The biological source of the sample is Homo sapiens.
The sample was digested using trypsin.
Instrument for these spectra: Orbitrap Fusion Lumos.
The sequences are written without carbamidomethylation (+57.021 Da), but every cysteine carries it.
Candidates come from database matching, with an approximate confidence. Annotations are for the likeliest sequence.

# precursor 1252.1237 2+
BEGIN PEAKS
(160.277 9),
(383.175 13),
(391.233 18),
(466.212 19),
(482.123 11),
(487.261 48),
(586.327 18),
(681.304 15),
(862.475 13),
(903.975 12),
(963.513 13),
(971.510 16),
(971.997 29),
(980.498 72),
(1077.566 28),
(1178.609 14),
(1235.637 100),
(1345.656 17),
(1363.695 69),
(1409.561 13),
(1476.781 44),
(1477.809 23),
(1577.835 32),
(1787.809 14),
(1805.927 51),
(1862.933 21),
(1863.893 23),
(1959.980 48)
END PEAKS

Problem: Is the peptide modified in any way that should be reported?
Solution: No, none.

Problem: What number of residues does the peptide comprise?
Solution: It contains 24 residues.

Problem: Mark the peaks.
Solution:
383.18,int. PGPM
487.26,y(5)
586.33,y(6)
681.30,b(7)-NH3
862.48,y(8)
963.51,y(9)
972.00,y(19)-NH3++
980.50,y(19)++
1077.57,y(10)
1178.61,y(11)
1235.64,y(12)
1363.70,y(13)
1476.78,y(14)
1577.84,y(15)
1787.81,b(17)-NH3
1805.93,y(17)
1862.93,y(18)
1959.98,y(19)

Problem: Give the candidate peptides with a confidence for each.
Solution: VLGCNPGPMTLQGTNTYLVGTGPR, probability 0.99

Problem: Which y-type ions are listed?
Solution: y5, y6, y8, y9, y10, y11, y12, y13, y14, y15, y17, y18 and y19.

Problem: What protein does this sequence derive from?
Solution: Endoribonuclease LACTB2 (LACTB2, Q53H82), residues 18 to 41.

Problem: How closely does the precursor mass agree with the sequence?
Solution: The m/z calculates to 1252.1252, so the error is -1.2 ppm.

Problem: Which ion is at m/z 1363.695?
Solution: Ion: y(13). m/z: 1363.695. Corresponds to the last 13 residues (QGTNTYLVGTGPR), charge 1+.